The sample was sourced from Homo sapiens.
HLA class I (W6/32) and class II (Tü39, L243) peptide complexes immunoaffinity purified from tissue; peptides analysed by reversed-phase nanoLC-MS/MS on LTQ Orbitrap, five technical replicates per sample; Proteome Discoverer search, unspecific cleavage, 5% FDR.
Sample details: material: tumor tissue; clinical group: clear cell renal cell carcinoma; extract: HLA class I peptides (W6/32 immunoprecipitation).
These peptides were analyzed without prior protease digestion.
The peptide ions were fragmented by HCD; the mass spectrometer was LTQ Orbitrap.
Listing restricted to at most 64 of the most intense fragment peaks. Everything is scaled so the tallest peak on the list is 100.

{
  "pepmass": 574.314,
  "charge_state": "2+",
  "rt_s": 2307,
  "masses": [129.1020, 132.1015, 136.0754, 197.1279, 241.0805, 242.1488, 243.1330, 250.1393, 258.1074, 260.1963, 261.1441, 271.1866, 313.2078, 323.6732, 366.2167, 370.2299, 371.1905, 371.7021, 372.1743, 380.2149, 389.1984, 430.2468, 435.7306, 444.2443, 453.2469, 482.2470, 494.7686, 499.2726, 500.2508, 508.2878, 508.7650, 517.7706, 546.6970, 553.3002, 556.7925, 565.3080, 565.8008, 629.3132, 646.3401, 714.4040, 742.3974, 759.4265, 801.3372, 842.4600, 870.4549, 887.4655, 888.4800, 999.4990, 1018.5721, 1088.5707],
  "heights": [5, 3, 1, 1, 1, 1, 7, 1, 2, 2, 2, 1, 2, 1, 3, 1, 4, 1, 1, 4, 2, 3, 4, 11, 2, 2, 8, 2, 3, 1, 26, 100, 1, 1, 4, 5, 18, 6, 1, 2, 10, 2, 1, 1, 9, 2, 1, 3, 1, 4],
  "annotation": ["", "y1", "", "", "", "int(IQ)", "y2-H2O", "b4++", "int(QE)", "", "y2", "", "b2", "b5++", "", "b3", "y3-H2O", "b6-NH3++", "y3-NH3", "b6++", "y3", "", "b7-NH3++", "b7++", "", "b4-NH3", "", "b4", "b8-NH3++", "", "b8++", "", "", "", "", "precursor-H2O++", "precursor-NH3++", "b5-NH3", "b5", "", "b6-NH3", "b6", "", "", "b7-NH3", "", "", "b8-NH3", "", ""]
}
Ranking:
1. RRGEFIQEI (prob. 0.99)
Molecular formula: C50H82N16O15 | Theoretical neutral mass: 1146.6146 Da | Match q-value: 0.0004 | Source protein: 2'-5'-oligoadenylate synthase 1 (OAS1, P00973) | Position in protein: 94-102 | Taxon: Homo sapiens | Precursor neutral mass: 1146.613 Da | Residues whose order the peaks leave open: none